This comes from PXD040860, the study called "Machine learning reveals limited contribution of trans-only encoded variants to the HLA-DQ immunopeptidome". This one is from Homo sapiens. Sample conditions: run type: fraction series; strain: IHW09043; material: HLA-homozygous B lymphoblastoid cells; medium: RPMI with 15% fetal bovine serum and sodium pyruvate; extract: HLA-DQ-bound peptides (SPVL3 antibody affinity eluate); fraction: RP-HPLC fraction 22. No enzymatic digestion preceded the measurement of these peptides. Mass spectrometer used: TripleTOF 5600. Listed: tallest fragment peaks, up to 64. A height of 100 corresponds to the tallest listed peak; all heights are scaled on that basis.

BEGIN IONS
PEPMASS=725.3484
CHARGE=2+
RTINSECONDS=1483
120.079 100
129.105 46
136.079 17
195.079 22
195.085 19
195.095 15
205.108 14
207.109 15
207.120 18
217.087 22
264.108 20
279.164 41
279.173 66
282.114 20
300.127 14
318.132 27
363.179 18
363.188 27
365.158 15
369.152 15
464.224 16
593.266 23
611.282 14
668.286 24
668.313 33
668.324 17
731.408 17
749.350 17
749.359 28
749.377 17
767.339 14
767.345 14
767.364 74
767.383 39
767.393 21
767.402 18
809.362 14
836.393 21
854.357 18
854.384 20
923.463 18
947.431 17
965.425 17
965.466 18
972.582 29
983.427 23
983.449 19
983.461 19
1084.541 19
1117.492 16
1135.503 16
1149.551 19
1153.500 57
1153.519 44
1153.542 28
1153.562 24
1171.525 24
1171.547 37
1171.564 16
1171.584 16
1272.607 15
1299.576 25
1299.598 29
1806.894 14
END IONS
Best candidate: GHSVTEGVSETSFL (confidence 0.99)
Chemical formula: C62H96N16O24
Backbone bonds with an ion: 7 of 13
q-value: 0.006
Neutral mass: 1448.682 Da
Assignments:
mz,ion
279.173,y2
195.085,b2
611.282,b6
668.313,b7
767.364,b8
854.384,b9
983.449,b10
1171.525,b12
264.108,b3-H2O
363.179,b4-H2O
464.224,b5-H2O
593.266,b6-H2O
749.359,b8-H2O
836.393,b9-H2O
965.425,b10-H2O
1153.519,b12-H2O
318.132,internal-SET
120.079,imm(F)